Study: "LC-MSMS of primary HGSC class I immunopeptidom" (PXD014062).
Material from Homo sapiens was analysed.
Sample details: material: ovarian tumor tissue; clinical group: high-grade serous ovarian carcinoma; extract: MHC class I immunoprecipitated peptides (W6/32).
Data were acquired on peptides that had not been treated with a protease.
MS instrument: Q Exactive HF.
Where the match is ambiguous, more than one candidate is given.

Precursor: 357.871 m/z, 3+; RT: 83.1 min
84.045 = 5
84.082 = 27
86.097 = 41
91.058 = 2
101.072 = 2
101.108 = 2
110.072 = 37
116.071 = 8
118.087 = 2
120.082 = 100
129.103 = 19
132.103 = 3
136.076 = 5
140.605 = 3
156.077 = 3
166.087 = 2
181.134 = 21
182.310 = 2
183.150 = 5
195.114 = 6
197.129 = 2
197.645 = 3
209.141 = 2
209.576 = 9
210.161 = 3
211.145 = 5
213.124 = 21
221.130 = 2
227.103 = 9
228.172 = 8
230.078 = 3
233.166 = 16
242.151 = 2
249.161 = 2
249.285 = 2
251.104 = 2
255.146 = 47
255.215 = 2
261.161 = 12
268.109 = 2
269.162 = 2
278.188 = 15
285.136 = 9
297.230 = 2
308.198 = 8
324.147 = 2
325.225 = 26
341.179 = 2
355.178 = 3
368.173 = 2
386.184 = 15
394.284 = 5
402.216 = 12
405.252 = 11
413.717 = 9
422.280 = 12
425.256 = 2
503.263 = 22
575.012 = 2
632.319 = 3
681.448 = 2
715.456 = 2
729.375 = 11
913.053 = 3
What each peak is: 118.087 (y1 +V) | 255.146 (y2 +H) | 402.216 (y3 +F) | 503.263 (y4 +T) | 228.172 (b2 +KV) | 325.225 (b3 +P) | 422.280 (b4 +P) | 632.319 (y5-H2O) | 729.375 (y6-H2O) | 413.717 (y7-H2O²⁺) | 210.161 (b2-H2O) | 211.145 (b2-NH3) | 308.198 (b3-NH3) | 405.252 (b4-NH3) | 101.108 (a1) | 297.230 (a3) | 394.284 (a4) | 195.114 (internal-PP) | 197.129 (internal-VP) | 285.136 (internal-FH) | 368.173 (internal-TFH-H2O) | 386.184 (internal-TFH) | 84.082 (K-NH3 immonium) | 110.072 (H immonium) | 120.082 (F immonium)
Suggested sequence: KVPPFTFHV, high, 99%
Chemical formula: C54H78N12O11 | Share of listed intensity explained: 61% | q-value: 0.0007 | Residues the ladder does not order: K1-V2